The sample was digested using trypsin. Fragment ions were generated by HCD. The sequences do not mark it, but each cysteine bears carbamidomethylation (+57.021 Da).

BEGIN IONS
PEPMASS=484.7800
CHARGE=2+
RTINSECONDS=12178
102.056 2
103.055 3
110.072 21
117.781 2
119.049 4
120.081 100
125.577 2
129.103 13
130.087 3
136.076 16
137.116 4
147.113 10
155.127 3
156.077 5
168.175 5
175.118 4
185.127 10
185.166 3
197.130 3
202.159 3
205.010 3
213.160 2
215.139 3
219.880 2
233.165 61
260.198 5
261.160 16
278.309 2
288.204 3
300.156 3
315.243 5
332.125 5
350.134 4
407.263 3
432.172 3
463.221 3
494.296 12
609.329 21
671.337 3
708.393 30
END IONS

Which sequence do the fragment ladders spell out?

Taking the precursor at m/z 484.7800 with its charge of 2+, we get a neutral mass of 967.545 Da.

With water plus a proton (19.018) as the starting point, the y ladder from the C-terminus reads:
y1 147.113: +128.095 = K
y2 260.198: +113.085 = L/I
y3 407.263: +147.065 = F
y4 494.296: +87.033 = S
y5 609.329: +115.033 = a gap consistent with D
y6 708.393: +99.064 = V
Beyond the last y ion, up to the whole peptide (MH+): 260.16 = possibly F + L/I (order not shown)

From these steps alone: {260.16}V{115.033}SFLK. I and L are not distinguished.

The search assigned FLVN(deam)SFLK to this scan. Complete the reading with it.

The gap of 260.16 is FL, calculated 260.152.
The gap of 115.033 is N(deam), calculated 115.027.
The peptide's calculated mass is 967.538 Da.

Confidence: 0.90
Peak assignments:
Imm-F	120.081
y_1-H2O	129.103
y_1-NH3	130.087
y_1	147.113
LV-CO internal	185.166
LV internal	213.160
a_2	233.165
y_2	260.198
b_2	261.160
N(deam)SF-H2O internal	332.125
N(deam)SF internal	350.134
y_3	407.263
N(deam)SFL internal	463.221
y_4	494.296
y_5	609.329
y_6	708.393